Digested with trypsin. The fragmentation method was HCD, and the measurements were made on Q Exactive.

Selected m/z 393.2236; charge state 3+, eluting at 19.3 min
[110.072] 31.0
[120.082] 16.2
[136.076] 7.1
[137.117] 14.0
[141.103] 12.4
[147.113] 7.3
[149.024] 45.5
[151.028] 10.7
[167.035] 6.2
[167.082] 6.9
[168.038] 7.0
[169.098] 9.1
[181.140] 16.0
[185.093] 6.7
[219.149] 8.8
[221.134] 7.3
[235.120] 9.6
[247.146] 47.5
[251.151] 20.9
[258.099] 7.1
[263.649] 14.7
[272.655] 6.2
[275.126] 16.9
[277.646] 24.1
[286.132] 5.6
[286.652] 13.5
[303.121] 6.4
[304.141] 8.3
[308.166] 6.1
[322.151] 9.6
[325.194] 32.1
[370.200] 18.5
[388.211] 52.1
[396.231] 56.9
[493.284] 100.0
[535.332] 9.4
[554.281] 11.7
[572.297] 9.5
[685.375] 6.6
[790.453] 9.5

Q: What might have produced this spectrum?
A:
  IHHPSLPASGR(+6.02) (prob. 99%)

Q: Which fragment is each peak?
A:
  110.07 imm H
  141.10 PA-28 internal
  167.08 PS-18 internal
  169.10 PA internal
  181.14 y1
  185.09 PS internal
  221.13 y2-17
  235.12 HP internal
  247.15 y5^2
  251.15 b2
  275.13 HH internal
  277.65 b5-18^2
  286.65 b5^2
  304.14 HPS-18 internal
  308.17 y3-17
  322.15 HPS internal
  325.19 y3
  370.20 b3-18
  388.21 b3
  396.23 y4
  493.28 y5
  554.28 b5-18
  572.30 b5
  685.38 b6
  790.45 y8